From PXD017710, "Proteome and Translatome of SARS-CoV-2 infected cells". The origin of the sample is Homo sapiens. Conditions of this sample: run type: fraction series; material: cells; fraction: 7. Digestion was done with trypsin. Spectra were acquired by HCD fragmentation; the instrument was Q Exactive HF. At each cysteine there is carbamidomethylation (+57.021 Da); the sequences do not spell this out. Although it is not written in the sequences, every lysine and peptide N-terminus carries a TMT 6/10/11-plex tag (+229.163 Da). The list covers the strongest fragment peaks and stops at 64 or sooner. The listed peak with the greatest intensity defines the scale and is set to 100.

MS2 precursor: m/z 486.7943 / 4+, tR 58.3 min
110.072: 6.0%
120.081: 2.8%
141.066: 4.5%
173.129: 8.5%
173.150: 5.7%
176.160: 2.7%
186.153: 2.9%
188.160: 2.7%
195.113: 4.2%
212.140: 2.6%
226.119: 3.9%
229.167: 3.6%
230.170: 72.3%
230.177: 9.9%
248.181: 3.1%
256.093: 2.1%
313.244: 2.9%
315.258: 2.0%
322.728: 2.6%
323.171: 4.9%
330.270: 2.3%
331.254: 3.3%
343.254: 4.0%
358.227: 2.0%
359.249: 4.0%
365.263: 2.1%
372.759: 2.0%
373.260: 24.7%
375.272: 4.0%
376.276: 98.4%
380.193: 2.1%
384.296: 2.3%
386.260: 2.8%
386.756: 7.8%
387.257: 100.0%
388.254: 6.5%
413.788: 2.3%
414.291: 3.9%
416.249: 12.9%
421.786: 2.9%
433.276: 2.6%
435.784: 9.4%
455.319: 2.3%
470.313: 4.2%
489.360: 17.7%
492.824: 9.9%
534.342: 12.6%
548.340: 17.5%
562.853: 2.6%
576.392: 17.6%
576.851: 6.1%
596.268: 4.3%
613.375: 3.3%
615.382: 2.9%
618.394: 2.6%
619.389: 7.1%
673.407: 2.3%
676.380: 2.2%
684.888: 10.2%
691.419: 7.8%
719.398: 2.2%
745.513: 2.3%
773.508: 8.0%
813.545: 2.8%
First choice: WKPPQGTDSIK (0.99)
Modifications: only the fixed ones
Mass error: +1.6 ppm
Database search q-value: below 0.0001
Precursor neutral mass: 1943.148 Da
Fragment annotation:
110.072: 6.0% "?"
120.081: 2.8% "?"
141.066: 4.5% "?"
173.129: 8.5% "?"
173.150: 5.7% "?"
176.160: 2.7% "?"
186.153: 2.9% "?"
188.160: 2.7% "?"
195.113: 4.2% "internal-PP"
212.140: 2.6% "?"
226.119: 3.9% "internal-PQ"
229.167: 3.6% "?"
230.170: 72.3% "tag ion"
230.177: 9.9% "?"
248.181: 3.1% "?"
256.093: 2.1% "?"
313.244: 2.9% "?"
315.258: 2.0% "?"
322.728: 2.6% "?"
323.171: 4.9% "internal-PPQ"
330.270: 2.3% "?"
331.254: 3.3% "?"
343.254: 4.0% "?"
358.227: 2.0% "?"
359.249: 4.0% "y1-NH3"
365.263: 2.1% "?"
372.759: 2.0% "?"
373.260: 24.7% "?"
375.272: 4.0% "?"
376.276: 98.4% "y1"
380.193: 2.1% "internal-PPQG"
384.296: 2.3% "?"
386.260: 2.8% "?"
386.756: 7.8% "?"
387.257: 100.0% "b2++"
388.254: 6.5% "a1"
413.788: 2.3% "?"
414.291: 3.9% "?"
416.249: 12.9% "b1"
421.786: 2.9% "?"
433.276: 2.6% "?"
435.784: 9.4% "b3++"
455.319: 2.3% "internal-KP"
470.313: 4.2% "?"
489.360: 17.7% "y2"
492.824: 9.9% "?"
534.342: 12.6% "?"
548.340: 17.5% "b5++"
562.853: 2.6% "?"
576.392: 17.6% "y3"
576.851: 6.1% "b6++"
596.268: 4.3% "internal-PPQGTD"
613.375: 3.3% "?"
615.382: 2.9% "?"
618.394: 2.6% "?"
619.389: 7.1% "?"
673.407: 2.3% "y4-H2O"
676.380: 2.2% "b8-NH3++"
684.888: 10.2% "b8++"
691.419: 7.8% "y4"
719.398: 2.2% "b9-H2O++"
745.513: 2.3% "a2"
773.508: 8.0% "b2"
813.545: 2.8% "?"